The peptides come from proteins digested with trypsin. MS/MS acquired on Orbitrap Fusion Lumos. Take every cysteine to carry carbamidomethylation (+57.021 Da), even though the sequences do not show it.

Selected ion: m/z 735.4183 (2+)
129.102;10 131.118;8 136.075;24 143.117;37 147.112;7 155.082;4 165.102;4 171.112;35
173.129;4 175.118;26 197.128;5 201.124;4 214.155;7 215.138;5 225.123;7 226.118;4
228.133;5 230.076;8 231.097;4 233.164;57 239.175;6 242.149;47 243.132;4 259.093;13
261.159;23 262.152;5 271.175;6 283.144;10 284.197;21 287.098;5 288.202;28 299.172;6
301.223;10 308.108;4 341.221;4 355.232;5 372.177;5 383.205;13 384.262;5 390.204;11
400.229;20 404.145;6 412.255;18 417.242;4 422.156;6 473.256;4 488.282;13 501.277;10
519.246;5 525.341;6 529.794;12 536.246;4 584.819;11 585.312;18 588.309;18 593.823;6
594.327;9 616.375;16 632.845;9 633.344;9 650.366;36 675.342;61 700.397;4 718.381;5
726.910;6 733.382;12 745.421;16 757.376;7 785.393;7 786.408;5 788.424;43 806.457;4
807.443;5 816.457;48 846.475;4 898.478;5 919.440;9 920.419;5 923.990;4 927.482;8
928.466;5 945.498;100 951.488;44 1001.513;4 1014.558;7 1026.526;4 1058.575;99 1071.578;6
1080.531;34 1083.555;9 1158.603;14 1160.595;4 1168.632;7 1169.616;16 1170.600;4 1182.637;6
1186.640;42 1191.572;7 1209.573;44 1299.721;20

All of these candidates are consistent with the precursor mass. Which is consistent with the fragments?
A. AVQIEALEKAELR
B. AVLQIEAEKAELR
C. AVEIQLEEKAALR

(B)
Ion types: b and y; matched: 14 for A, 20 for B and 7 for C.

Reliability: 99%
Annotation: 143.117: a2; 171.112: b2; 175.118: y1; 214.155: internal LQ-CO; 215.138: internal IE-CO; 225.123: internal IE-H2O; 242.149: internal LQ; 243.132: internal IE; 271.175: y2-NH3; 284.197: b3; 288.202: y2; 355.232: internal LQI; 384.262: a4; 412.255: b4; 417.242: y3; 473.256: y8++; 488.282: y4; 525.341: b5; 529.794: y9++; 584.819: y10-H2O++; 585.312: y10-NH3++; 593.823: y10++; 594.327: y10++ iso1; 616.375: y5; 650.366: y11++; 726.910: p-NH3++; 745.421: y6; 816.457: y7; 927.482: y8-H2O; 928.466: y8-NH3; 945.498: y8; 1058.575: y9; 1168.632: y10-H2O; 1169.616: y10-NH3; 1182.637: b11; 1186.640: y10; 1299.721: y11